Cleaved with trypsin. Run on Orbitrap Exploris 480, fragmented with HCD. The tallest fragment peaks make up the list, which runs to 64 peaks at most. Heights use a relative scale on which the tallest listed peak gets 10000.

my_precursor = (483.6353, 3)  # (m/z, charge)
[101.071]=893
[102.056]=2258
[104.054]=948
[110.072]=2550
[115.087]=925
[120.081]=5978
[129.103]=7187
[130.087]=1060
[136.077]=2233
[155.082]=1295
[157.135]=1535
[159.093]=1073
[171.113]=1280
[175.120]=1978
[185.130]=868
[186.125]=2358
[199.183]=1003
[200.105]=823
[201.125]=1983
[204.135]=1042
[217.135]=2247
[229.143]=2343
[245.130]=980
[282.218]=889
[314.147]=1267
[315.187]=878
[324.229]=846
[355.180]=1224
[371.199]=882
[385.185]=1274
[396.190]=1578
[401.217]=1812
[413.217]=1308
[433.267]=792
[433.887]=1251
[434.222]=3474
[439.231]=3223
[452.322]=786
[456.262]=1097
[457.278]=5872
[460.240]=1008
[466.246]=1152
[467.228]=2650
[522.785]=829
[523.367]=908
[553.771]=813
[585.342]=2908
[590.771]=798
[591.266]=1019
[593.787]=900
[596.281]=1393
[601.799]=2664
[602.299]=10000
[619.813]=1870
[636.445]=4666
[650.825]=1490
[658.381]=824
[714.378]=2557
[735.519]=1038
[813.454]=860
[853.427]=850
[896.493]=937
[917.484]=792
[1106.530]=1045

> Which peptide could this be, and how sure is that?
LAKPLLVEGAPGVGK
How sure: near certain

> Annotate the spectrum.
102.056,imm. E
129.103,y1-18
130.087,y1-17
157.135,a2
185.130,b2
186.125,y2-18
204.135,y2
229.143,y5(2+)
324.229,int PLL
457.278,y5
523.367,b5
585.342,y7
636.445,b6
714.378,y8
735.519,b7
813.454,y9